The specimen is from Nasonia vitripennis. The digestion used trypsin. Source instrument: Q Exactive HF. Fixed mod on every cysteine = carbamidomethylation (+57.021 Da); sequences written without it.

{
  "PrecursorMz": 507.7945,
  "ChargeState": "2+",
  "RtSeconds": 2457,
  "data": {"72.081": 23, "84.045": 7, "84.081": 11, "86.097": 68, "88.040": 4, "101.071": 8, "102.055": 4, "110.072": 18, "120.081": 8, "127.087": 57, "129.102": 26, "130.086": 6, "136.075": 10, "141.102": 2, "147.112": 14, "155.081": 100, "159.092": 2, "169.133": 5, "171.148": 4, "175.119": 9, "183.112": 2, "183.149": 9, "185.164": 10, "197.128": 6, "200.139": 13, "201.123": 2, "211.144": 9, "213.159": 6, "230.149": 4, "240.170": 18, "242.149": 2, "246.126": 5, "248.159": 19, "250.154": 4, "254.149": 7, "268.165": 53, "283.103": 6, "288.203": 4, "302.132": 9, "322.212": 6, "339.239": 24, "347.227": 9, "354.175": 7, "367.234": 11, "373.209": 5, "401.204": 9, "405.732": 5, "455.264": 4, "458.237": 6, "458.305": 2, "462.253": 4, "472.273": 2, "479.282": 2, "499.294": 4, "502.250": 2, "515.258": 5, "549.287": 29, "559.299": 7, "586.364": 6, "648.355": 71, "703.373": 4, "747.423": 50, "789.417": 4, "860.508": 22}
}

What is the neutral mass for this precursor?
The m/z less the proton mass (1.00728), all multiplied by 2, is 1013.574 Da.

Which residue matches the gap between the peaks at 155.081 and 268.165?
A gap of 113.084 fits leucine or isoleucine (L/I), residue mass 113.084.

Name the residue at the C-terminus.
Lysine (K)

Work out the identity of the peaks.
y(1) = 147.112; y(2) = 248.159; y(3) = 347.227; y(4) = 462.253; y(5) = 549.287; y(6) = 648.355; y(7) = 747.423; y(8) = 860.508; y(9)(2+) = 479.282; b(2) = 155.081; b(3) = 268.165; b(4) = 367.234; y(1)-H2O = 129.102; y(1)-NH3 = 130.086; y(2)-H2O = 230.149; b(3)-H2O = 250.154; a(2) = 127.087; a(3) = 240.170; a(4) = 339.239; int VT-H2O = 183.112; int PL-CO = 183.149; int LV-CO = 185.164; int VT = 201.123; int PL = 211.144; int LV = 213.159; int VSD = 302.132; int VVSD = 401.204; imm. V = 72.081; imm. K-NH3 = 84.081; imm. L/I = 86.097; imm. D = 88.040

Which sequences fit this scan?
{"GPLVVSDVTK": "secure"}

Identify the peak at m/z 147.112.
mz=147.112; ion=y(1); description=the last residue (K), charge 1+

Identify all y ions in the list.
y1, y2, y3, y4, y5, y6, y7, y8 and y9.